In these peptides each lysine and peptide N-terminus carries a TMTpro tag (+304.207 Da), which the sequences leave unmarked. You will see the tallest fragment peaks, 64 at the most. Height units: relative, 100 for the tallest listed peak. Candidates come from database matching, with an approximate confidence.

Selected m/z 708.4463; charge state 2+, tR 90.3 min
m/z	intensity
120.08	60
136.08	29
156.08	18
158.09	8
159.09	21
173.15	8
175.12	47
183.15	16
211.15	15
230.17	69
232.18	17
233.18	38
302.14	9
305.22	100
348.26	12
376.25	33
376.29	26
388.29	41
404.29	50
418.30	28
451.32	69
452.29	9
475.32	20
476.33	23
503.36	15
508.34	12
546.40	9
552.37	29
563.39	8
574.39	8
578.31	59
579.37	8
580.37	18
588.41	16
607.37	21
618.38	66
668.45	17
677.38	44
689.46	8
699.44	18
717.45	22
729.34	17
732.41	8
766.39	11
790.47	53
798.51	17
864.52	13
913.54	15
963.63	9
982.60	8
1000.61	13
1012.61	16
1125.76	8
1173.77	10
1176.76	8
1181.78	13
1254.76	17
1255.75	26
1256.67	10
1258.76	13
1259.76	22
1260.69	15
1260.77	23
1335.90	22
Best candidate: VVDVFTK
How sure: 99%
Modifications: only the fixed ones; Theoretical neutral mass: 1414.8681 Da; Backbone bonds with an ion: 6 of 6; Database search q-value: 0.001; Taxon: Mus musculus; Neutral mass: 1414.878 Da; Residues whose order the peaks leave open: none
What each peak is: 120.08 is immonium F; 305.22 is tag ion; 376.29 is a1; 404.29 is b1; 451.32 is y1; 503.36 is b2; 552.37 is y2; 618.38 is b3; 689.46 is a4; 699.44 is y3; 717.45 is b4; 798.51 is y4; 864.52 is b5; 913.54 is y5; 1012.61 is y6

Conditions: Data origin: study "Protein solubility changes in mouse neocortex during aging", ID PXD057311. Sample from Mus musculus. Cleavage enzyme: trypsin. Fragmentation: HCD; instrument: Orbitrap Exploris 480.